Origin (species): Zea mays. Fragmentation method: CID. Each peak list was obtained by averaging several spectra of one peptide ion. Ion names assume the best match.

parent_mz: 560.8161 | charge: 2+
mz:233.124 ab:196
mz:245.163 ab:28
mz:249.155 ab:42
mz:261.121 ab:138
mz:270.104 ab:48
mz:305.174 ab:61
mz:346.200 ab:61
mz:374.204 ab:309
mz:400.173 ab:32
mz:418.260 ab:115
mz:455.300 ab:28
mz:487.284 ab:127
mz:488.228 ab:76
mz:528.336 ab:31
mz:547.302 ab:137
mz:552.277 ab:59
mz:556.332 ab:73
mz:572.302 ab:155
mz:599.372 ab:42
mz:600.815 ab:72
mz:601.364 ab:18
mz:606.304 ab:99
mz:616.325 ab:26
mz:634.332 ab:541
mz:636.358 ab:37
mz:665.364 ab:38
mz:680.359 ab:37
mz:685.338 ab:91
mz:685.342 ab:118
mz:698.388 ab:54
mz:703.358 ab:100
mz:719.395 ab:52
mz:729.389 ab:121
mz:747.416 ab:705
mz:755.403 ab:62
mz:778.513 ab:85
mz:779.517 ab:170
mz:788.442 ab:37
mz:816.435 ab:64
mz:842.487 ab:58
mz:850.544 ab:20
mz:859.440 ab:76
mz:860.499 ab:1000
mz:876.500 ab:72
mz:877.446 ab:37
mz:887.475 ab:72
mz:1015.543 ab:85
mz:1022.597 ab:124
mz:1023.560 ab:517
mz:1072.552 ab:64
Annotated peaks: 305.174: y3+ +ASK | 418.260: y4+ +L | 547.302: y5+ +E | 634.332: y6+ +S | 747.416: y7+ +L | 860.499: y8+ +L | 1023.560: y9+ +Y | 261.121: b2+ +PY | 374.204: b3+ +L | 487.284: b4+ +L | 703.358: b6+ +SE | 816.435: b7+ +L | 887.475: b8+ +A | 616.325: y6-H2O+ | 842.487: y8-H2O+ | 685.342: b6-H2O+ | 233.124: a2+ | 788.442: a7+
Plausible peptides:
- PYLLSELASK, probability 0.99
Mods: none
Monoisotopic mass: 1119.6176 Da
Intensity explained: 67%
Organism: Zea mays